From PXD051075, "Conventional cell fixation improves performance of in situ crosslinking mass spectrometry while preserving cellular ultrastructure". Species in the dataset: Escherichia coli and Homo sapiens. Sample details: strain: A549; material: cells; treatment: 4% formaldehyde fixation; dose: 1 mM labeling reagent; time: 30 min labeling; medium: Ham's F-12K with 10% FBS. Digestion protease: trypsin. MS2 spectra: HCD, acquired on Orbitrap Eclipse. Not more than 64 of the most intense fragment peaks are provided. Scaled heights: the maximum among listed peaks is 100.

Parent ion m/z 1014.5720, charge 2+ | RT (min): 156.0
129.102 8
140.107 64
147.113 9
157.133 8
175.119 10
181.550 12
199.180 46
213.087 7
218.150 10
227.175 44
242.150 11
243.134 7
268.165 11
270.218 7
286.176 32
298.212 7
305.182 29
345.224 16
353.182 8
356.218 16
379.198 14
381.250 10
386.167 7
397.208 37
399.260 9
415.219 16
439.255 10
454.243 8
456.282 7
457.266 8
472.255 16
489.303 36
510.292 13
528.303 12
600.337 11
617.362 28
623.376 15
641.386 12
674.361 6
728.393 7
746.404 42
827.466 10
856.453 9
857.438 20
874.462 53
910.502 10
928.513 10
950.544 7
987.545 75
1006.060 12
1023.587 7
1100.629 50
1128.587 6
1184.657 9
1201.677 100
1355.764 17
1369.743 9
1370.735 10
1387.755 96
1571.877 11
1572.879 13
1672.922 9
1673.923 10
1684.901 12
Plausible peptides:
1. LLETK(+56.03)WTLLQEQK(+56.03)SAK	fairly high, 90%
PTMs: propionylation on K5 and propionylation on K13
Chemical formula: C93H154N22O28
Precursor mass error: -0.4 ppm
Intensity explained: 81%
Taxon: Homo sapiens
Residues the ladder does not order: none
Assigned peaks: 129.10: y1-H2O; 147.11: y1; 199.18: a2; 218.15: y2; 227.18: b2; 242.15: int LQ; 243.13: int LE; 268.17: int TK(+56.03)-H2O; 286.18: int TK(+56.03); 305.18: y3; 356.22: b3; 386.17: int QEQ; 397.21: int ETK(+56.03)-H2O; 415.22: int ETK(+56.03); 439.26: b4-H2O; 454.24: int TK(+56.03)W-H2O; 456.28: int TLLQ; 457.27: b4; 472.26: int TK(+56.03)W; 489.30: y4; 528.30: int LETK(+56.03); 600.34: y5-NH3; 617.36: y5; 623.38: b5-H2O; 641.39: b5; 728.39: y6-H2O; 746.40: y6; 827.47: b6; 856.45: y7-H2O; 857.44: y7-NH3; 874.46: y7; 910.50: b7-H2O; 928.51: b7; 987.55: y8; 1006.06: prec-NH3++; 1023.59: b8-H2O; 1100.63: y9; 1184.66: y10-NH3; 1201.68: y10; 1369.74: y11-H2O; 1370.74: y11-NH3; 1387.76: y11; 1571.88: y12; 1572.88: y12 M+1; 1672.92: y13; 1673.92: y13 M+1